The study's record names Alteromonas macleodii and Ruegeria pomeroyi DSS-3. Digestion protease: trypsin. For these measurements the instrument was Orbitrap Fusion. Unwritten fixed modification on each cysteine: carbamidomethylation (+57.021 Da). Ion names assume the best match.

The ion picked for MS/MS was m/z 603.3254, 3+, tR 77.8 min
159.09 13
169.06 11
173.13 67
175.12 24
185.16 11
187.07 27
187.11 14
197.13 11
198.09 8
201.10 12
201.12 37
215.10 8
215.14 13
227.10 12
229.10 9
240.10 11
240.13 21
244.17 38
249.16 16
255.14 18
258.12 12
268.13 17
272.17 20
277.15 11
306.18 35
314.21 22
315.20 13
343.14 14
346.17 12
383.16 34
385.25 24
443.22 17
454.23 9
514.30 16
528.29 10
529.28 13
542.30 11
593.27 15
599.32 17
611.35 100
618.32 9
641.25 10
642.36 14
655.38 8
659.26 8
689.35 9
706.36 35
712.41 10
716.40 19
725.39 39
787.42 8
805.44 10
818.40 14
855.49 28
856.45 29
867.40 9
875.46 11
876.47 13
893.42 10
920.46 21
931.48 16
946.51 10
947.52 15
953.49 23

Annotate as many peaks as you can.
a2 (173.13); y1 (175.12); b2 (201.12); PE internal (227.10); y2-NH3 (255.14); y2 (272.17); y5^2 (306.18); b3 (314.21); PMN internal (343.14); y3 (385.25); KENA internal (443.22); NPEL internal (454.23); y4 (514.30); b10^2 (542.30); y5 (611.35); y12-H2O^2 (689.35); y6 (725.39); b8 (855.49); y8 (953.49)

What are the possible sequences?
SLIVKENAPMNPELPR [0.90]

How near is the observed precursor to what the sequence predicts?
The m/z should be 603.3293 in theory, so the error is -6.5 ppm.